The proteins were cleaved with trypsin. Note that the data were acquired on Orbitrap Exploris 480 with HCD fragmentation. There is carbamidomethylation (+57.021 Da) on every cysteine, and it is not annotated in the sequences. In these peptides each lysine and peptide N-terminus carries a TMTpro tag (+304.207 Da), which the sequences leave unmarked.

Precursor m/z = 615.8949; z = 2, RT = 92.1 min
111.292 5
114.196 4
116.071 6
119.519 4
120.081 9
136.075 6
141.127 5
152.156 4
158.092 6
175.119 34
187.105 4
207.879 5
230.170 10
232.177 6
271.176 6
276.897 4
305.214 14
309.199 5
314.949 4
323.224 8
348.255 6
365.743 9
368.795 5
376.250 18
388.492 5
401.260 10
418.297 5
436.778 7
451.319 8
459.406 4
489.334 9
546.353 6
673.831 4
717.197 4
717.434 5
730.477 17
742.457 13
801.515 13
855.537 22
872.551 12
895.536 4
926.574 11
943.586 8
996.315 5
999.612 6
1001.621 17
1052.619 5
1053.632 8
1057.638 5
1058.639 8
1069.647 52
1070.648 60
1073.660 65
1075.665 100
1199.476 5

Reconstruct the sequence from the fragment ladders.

At charge 2+, a precursor m/z of 615.8949 gives a neutral mass of 1229.775 Da.

y series, reading in from the C-terminus, initial value water plus a proton (19.018):
y1 175.119: +156.101 = R
y? 742.457: +567.338 = an open gap
y? 855.537: +113.080 = L/I
Final y -> MH+: 375.25 = A with the terminal +304.21

b series read N-terminus first; origin at a proton (1.007):
b1 376.250: +375.243 = A with the terminal +304.21
b2 489.334: +113.084 = L/I
b3 546.353: +57.019 = G
b5 730.477: +184.124 = a gap that may be A + L/I (this step gives no order)
b6 801.515: +71.038 = A
b7 872.551: +71.036 = A
b8 943.586: +71.035 = A
End of the b ladder to MH+ - H2O: 269.19 = a gap that may be L/I + R (this step gives no order)

Between the cleavages of b 943.586 and y 175.119, by the precursor mass: 113.08 = L/I

Result: ALG{184.124}AAALR, incomplete where a mass is shown. Read L as L or I.

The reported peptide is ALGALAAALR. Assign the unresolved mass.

The gap of 184.124 is AL, calculated 184.121.
Calculated mass 1229.778 Da; observed 1229.775 Da.

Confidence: high, 99%
Peak identities: 158.092 y1-NH3, 175.119 y1, 271.176 y2-NH3, 305.214 whole tag, 348.255 a1, 376.250 b1, 489.334 b2, 546.353 b3, 730.477 b5, 742.457 y8, 801.515 b6, 855.537 y9, 872.551 b7, 943.586 b8